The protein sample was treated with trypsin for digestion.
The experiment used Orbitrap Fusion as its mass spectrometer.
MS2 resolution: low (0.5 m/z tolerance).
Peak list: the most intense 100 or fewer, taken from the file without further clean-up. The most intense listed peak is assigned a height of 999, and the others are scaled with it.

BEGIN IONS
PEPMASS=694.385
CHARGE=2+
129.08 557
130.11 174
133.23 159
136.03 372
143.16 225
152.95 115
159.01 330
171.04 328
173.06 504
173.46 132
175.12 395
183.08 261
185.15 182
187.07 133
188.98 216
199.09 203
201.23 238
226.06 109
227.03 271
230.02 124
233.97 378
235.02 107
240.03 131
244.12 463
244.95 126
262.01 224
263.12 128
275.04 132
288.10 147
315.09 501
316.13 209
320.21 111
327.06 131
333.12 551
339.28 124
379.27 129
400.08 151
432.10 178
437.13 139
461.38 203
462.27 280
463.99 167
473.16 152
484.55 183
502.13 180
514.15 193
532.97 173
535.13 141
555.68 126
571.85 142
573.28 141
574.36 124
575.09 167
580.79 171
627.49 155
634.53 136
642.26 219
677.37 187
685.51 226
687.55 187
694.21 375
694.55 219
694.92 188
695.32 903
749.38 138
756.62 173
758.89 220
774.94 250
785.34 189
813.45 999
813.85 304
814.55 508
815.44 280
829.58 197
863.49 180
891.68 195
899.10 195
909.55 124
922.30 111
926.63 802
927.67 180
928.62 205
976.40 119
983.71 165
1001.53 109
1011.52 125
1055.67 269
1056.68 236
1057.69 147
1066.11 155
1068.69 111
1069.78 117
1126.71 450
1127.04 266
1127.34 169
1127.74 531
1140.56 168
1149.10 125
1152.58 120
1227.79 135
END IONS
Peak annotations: 813.45 y7, 926.63 y8, 333.12 b3, 315.09 b3-H2O, 244.12 b2-H2O, 1126.71 y10, 175.12 y1, 462.27 b4, 1055.67 y9, 685.51 parent-H2O^2, 262.01 b2, 927.67 y8 M+1, 756.62 y6, 463.99 y8^2, 627.49 y5, 288.10 y2, 1227.79 y11, 909.55 y8-NH3
Candidates:
1. C(+57.02)TAELGELLLLR (almost certain)
Mods: carbamidomethylation on C1; Chemical formula: C60H106N16O19S; Theoretical neutral mass: 1386.7541 Da; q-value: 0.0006; Order not fixed by the main ion series: none